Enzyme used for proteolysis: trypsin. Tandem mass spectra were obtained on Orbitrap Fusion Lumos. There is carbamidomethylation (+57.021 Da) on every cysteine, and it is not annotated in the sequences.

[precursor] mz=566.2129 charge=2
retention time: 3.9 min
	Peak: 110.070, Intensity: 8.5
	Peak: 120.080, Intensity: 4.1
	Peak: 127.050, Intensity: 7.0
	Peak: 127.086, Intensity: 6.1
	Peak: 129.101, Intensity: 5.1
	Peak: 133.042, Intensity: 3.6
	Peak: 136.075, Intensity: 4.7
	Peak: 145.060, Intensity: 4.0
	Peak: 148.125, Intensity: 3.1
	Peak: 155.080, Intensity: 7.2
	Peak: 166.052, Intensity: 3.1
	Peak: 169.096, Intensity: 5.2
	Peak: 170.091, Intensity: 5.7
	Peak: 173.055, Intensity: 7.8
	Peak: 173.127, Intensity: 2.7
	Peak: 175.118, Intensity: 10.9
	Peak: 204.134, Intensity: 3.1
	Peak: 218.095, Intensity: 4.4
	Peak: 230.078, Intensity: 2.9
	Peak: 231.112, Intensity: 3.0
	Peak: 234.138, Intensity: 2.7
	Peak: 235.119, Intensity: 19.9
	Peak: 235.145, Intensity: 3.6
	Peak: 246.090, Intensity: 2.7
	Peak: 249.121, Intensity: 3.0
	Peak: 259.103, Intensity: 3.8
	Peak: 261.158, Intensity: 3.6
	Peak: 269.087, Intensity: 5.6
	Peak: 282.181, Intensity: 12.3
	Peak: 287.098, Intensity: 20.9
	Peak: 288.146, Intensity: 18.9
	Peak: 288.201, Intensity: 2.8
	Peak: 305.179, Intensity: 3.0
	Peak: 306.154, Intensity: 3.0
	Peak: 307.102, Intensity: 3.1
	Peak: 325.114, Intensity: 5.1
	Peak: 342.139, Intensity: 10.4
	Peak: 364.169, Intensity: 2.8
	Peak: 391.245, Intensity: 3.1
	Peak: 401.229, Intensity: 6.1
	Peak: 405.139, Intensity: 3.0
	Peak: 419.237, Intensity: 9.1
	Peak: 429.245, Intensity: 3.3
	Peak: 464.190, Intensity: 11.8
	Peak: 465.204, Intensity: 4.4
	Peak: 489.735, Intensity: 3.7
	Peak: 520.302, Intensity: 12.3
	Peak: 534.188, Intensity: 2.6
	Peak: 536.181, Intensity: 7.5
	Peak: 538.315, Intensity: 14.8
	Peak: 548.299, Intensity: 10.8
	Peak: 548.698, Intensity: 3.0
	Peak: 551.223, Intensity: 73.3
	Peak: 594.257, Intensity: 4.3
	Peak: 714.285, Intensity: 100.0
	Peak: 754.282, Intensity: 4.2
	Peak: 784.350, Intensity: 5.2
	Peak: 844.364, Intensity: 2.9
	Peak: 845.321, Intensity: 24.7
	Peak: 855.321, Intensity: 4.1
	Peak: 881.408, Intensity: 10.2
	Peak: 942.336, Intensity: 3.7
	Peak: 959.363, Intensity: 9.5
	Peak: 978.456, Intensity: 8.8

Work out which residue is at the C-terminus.
R, that is, arginine.

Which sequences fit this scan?
GDNMYSCER
Est. probability: 99%

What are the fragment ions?
133.042 [immonium C(cam)] | 136.075 [immonium Y] | 145.060 [a2] | 173.055 [b2] | 175.118 [y1] | 218.095 [internal NM-CO] | 230.078 [internal DN] | 246.090 [internal NM] | 259.103 [a3] | 269.087 [b3-H2O] | 287.098 [b3] | 464.190 [y3] | 534.188 [y4-NH3] | 551.223 [y4] | 714.285 [y5] | 845.321 [y6] | 942.336 [y7-NH3] | 959.363 [y7]

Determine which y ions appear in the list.
y1, y3, y4, y5, y6 and y7.